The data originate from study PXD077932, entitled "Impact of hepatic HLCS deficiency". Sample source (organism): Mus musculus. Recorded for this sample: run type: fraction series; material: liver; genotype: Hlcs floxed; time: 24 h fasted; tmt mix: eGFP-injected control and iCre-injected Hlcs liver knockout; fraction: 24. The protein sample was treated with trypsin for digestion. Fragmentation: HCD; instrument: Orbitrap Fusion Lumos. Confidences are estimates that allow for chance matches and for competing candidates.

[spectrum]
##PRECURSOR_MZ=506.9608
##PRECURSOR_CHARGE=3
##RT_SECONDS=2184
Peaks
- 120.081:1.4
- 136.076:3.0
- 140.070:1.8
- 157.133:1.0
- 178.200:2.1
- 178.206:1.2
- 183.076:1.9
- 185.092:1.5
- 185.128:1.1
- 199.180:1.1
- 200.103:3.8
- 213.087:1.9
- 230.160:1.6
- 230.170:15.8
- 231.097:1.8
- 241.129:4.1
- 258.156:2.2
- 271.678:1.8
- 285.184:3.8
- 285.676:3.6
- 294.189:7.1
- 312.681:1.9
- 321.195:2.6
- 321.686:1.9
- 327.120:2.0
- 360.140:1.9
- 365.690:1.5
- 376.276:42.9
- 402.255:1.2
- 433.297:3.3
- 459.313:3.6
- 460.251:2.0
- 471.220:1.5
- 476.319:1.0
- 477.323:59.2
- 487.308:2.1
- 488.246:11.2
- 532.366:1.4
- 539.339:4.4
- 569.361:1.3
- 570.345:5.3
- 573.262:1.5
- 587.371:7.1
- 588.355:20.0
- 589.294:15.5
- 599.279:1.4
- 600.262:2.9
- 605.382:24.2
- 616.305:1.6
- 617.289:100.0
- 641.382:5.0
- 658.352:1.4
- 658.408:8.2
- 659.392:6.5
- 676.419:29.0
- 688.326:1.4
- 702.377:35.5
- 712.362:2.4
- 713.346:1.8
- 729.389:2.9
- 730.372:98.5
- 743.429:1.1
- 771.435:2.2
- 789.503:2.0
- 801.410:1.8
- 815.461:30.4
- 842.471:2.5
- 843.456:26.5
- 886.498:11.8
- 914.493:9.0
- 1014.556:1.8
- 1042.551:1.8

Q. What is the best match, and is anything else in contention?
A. TRTEELIAQTK(tmt), probability 99%

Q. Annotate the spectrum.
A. 157.13 = internal IA-CO, 185.13 = internal IA, 200.10 = internal AQ, 213.09 = internal TE-H2O, 230.16 = a2, 230.17 = whole tag, 231.10 = internal TE, 241.13 = b2-NH3, 258.16 = b2, 294.19 = y3-H2O^2, 360.14 = internal TEE, 365.69 = b6^2, 376.28 = y1, 459.31 = y2-H2O, 460.25 = a4, 471.22 = b4-NH3, 477.32 = y2, 488.25 = b4, 587.37 = y3-H2O, 588.36 = y3-NH3, 589.29 = a5, 599.28 = b5-H2O, 600.26 = b5-NH3, 605.38 = y3, 617.29 = b5, 658.41 = y4-H2O, 659.39 = y4-NH3, 676.42 = y4, 702.38 = a6, 712.36 = b6-H2O, 713.35 = b6-NH3, 730.37 = b6, 789.50 = y5, 815.46 = a7, 843.46 = b7, 886.50 = a8, 914.49 = b8, 1014.56 = a9, 1042.55 = b9

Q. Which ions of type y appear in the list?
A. y1, y2, y3, y4 and y5.

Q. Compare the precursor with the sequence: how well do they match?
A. The computed m/z is 506.9611; the error is therefore -0.7 ppm.